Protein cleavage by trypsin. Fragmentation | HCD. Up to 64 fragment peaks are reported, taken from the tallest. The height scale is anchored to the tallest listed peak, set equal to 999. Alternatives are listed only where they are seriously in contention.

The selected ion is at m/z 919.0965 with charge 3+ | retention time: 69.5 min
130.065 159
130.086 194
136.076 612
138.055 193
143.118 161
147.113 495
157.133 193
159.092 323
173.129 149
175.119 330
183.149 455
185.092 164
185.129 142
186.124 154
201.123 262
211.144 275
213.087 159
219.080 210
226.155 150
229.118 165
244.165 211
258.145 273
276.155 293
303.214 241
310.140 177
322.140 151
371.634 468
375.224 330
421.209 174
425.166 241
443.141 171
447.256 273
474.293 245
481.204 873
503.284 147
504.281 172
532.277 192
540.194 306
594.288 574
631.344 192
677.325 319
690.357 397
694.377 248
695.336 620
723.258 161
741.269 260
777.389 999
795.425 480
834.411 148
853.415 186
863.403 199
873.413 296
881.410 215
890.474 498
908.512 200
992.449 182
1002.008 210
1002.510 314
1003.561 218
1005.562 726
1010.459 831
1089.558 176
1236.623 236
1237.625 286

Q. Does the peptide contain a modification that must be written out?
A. Yes. The peptide carries the following: acetylation on the N-terminus.

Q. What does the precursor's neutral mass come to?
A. 2754.268 Da [(m/z − 1.00728) × 3].

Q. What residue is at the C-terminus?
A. Residue: lysine (K).

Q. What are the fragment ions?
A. [(147.113, "y1 +K"), (276.155, "y2 +E"), (375.224, "y3 +V"), (474.293, "y4 +V"), (694.377, "y6 +GY"), (795.425, "y7 +T"), (908.512, "y8 +L"), (1005.562, "y9 +P"), (503.284, "y9++"), (873.413, "y17++"), (481.204, "b4"), (594.288, "b5 +L"), (695.336, "b6 +T"), (881.410, "b7 +W"), (1010.459, "b8 +E"), (130.086, "y1-NH3"), (258.145, "y2-H2O"), (677.325, "b6-H2O"), (863.403, "b7-H2O"), (992.449, "b8-H2O"), (853.415, "a7"), (183.149, "internal PL-CO"), (185.092, "internal SP"), (201.123, "internal VE-CO"), (211.144, "internal PL"), (213.087, "internal PD"), (229.118, "internal VE"), (310.140, "internal PPD"), (322.140, "internal TGY"), (421.209, "internal TGYV"), (425.166, "internal PPDD"), (443.141, "internal PDDD"), (532.277, "internal PLTGY"), (540.194, "internal PPDDD"), (631.344, "internal PLTGYV"), (136.076, "Y immonium"), (159.092, "W immonium")]

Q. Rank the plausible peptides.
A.
1) [Acetyl]-DSVHLTWEPPDDDGGSPLTGYVVEK 99%